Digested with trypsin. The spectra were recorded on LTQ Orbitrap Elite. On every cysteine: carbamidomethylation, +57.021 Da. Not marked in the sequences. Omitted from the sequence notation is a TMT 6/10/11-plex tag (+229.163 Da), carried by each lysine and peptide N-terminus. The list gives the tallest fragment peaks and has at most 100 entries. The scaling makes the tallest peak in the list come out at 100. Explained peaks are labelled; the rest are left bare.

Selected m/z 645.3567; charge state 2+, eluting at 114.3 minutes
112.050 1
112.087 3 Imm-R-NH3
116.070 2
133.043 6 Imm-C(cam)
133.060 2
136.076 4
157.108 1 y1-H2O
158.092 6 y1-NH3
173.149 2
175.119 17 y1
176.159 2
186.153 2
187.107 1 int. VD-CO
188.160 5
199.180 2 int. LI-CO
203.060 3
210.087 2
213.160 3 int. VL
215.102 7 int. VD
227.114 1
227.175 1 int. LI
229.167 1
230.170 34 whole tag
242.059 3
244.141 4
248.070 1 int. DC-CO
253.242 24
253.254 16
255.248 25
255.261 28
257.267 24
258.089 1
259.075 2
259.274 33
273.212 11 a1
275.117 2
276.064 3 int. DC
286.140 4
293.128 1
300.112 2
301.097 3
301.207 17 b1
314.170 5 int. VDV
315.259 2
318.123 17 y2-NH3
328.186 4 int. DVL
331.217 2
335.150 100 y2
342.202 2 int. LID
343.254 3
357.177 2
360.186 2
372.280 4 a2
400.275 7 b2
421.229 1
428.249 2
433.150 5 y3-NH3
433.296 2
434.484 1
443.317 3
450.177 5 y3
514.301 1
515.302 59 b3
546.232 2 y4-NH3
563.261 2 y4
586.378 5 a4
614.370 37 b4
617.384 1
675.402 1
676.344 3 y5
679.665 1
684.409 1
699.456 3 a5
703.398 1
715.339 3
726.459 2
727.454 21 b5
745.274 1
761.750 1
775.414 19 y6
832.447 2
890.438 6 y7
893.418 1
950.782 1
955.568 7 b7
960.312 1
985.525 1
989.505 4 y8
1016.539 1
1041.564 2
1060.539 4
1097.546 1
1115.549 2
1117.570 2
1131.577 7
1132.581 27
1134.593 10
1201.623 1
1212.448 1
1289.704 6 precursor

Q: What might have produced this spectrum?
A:
1. AVDVLIDCR, probability 99%

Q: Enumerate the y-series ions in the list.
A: y1, y2, y3, y4, y5, y6, y7 and y8.

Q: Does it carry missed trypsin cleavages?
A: No, none.